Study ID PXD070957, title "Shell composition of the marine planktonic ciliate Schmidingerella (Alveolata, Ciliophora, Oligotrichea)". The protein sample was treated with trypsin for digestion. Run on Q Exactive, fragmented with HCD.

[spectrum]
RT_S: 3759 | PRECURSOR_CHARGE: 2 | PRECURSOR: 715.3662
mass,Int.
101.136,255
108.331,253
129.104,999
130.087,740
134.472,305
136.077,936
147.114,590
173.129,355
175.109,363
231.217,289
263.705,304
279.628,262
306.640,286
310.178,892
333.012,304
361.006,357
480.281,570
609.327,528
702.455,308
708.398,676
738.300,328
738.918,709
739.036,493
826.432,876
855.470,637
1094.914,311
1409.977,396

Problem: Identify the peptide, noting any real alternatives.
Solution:
  TTEDKFVEGLYK (99%)

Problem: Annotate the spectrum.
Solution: 129.10 [y1-H2O] | 130.09 [y1-NH3] | 136.08 [imm(Y)] | 147.11 [y1] | 175.11 [a2] | 310.18 [y2] | 480.28 [y4] | 609.33 [y5] | 708.40 [y6] | 855.47 [y7]

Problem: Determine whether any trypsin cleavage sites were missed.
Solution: 1, namely after K5.

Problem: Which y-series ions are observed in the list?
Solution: y1, y2, y4, y5, y6 and y7.

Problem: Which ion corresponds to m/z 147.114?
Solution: The ion y1 gives the peak at m/z 147.114; it corresponds to the last residue (K), charge 1+.